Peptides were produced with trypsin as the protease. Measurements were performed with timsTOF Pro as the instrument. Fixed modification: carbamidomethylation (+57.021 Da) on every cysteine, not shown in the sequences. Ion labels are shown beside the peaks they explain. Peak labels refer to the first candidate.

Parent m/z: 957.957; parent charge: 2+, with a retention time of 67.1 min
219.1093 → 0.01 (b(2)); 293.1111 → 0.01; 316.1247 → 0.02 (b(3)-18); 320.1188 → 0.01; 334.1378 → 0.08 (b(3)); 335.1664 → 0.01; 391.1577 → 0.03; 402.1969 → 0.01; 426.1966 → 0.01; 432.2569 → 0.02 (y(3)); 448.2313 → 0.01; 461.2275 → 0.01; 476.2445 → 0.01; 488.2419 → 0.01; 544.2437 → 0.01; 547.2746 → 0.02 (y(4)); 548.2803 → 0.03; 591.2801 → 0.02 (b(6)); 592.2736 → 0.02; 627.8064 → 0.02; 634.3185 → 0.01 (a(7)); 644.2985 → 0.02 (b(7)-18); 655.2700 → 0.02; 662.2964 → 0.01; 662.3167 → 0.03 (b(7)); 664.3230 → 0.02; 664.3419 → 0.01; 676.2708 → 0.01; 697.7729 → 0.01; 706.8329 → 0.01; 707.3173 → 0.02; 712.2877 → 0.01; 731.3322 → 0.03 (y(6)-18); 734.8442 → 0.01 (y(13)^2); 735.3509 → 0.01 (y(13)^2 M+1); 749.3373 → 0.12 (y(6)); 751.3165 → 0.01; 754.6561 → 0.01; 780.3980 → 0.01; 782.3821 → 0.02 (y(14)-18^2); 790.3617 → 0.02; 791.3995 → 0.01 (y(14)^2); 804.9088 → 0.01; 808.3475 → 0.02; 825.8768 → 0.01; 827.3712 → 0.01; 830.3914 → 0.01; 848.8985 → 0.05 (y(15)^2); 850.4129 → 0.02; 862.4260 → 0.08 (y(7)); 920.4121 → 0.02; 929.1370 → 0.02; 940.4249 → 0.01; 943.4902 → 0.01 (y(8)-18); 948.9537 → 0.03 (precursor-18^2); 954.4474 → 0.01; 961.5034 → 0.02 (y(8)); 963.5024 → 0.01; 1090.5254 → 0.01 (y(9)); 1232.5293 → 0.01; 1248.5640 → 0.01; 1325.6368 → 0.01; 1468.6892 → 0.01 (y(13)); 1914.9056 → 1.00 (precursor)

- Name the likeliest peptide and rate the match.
  FADLGSAYEVLSDDEKR (98%)

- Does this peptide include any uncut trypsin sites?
  After K16; 1 in total.

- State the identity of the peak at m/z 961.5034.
  Assignment for m/z 961.5034: y(8), i.e. the last 8 residues (VLSDDEKR), charge 1+.